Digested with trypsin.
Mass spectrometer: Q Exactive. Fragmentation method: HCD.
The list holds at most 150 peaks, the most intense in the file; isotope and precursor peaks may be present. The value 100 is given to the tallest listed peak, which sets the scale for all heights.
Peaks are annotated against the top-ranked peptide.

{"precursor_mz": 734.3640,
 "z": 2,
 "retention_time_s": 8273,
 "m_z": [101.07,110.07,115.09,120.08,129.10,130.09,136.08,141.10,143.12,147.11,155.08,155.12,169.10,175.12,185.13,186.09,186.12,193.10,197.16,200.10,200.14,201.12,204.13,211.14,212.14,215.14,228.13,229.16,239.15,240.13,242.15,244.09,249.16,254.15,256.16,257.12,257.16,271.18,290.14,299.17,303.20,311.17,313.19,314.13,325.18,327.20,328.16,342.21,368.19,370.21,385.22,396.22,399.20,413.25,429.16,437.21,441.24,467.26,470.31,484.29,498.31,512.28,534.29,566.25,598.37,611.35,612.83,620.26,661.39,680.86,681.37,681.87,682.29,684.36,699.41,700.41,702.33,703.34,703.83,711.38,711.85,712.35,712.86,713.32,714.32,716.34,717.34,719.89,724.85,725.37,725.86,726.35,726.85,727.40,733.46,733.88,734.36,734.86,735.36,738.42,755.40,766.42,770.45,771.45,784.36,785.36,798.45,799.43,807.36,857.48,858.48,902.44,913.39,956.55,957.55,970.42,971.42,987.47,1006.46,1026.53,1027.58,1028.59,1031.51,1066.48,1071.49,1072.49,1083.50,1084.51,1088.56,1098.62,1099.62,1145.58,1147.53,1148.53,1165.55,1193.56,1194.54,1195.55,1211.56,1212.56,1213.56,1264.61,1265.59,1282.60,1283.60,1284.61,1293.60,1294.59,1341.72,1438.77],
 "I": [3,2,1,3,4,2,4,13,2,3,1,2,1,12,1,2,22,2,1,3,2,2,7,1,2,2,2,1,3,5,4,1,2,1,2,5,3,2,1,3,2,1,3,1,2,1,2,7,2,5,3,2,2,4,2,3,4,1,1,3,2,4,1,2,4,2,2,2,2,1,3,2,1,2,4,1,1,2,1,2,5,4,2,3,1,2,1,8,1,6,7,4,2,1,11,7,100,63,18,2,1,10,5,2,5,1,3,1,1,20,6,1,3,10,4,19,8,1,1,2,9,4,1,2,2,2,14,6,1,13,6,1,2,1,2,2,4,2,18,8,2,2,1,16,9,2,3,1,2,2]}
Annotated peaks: 175.12 = y1 +R; 290.14 = y2 +D; 437.21 = y3 +F; 566.25 = y4 +E; 713.32 = y5 +F; 784.36 = y6 +A; 970.42 = y8 +GE; 1083.50 = y9 +L; 1211.56 = y10 +Q; 1282.60 = y11 +A; 257.16 = b2 +K[Carbamidomethyl]A; 385.22 = b3 +Q; 684.36 = b6 +LGE; 755.40 = b7 +A; 1031.51 = b9 +FE; 1293.60 = b11 +FD; 1066.48 = y9-NH3; 1193.56 = y10-H2O; 1194.54 = y10-NH3; 239.15 = b2-H2O; 240.13 = b2-NH3; 368.19 = b3-NH3; 229.16 = a2; 734.36 = prec++; 299.17 = int. QLG; 313.19 = int. AQL; 370.21 = int. AQLG; 101.07 = imm(Q); 120.08 = imm(F); 714.32 = y5 isotope; 734.86 = prec++ isotope; 735.36 = prec++ 2nd isotope; 785.36 = y6 isotope; 971.42 = y8 isotope; 1084.51 = y9 isotope; 1195.55 = y10-NH3 isotope; 1212.56 = y10 isotope; 1213.56 = y10 2nd isotope; 1283.60 = y11 isotope; 1284.61 = y11 2nd isotope
Leading candidate: K[Carbamidomethyl]AQLGEAFEFDR [toss-up, 50%]; alternatively [Carbamidomethyl]-KAQLGEAFEFDR [toss-up, 40%]
Localization is not certain.
Measured neutral mass: 1466.713 Da